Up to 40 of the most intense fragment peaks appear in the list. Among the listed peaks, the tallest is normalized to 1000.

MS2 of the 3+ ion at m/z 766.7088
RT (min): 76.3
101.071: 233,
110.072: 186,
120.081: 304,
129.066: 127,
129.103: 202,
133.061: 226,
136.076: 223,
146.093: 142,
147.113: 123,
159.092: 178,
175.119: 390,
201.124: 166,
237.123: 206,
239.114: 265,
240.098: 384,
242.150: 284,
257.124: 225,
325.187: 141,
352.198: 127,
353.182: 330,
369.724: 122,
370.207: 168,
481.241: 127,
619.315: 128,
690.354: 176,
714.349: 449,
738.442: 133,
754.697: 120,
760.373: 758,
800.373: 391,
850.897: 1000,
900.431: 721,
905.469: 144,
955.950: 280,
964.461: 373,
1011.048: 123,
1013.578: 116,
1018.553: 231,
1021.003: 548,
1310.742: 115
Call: QQLQVTGDASESAEDIFFRR with an M+1 precursor
Est. probability: 90%
Modified residues: none | Chemical formula: C98H153N29O35 | Bonds covered: 8 of 19 | From protein: Splicing factor Cactin (CACTIN, Q8WUQ7) | Residues: 590-609 | Precursor neutral mass: 2297.105 Da (M+1 peak) | Residues the ladder does not order: G7-D8, A9-D15, I16-R19
Fragment annotation:
* 101.07 = a1
* 120.08 = imm. F
* 175.12 = y1
* 201.12 = int. VT
* 239.11 = b2-18
* 240.10 = b2-17
* 242.15 = int. QL
* 257.12 = b2
* 352.20 = b3-18
* 353.18 = b3-17
* 369.72 = y5(2+)
* 370.21 = b3
* 481.24 = b4-17
* 714.35 = y12(2+)
* 738.44 = y5
* 760.37 = p-18(3+)
* 800.37 = y14(2+)
* 850.90 = y15(2+)
* 900.43 = y16(2+)
* 955.95 = y17-17(2+)
* 964.46 = y17(2+)
* 1021.00 = y18(2+)

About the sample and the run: Sample origin: Homo sapiens. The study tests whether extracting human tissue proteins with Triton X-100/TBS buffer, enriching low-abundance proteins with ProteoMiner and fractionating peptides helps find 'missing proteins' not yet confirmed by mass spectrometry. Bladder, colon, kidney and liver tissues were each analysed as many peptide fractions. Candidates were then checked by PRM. Sample details: material: bladder tissue; method: LC-MS/MS, Q Exactive HF. Cleavage enzyme: trypsin. The experiment used HCD for fragmentation.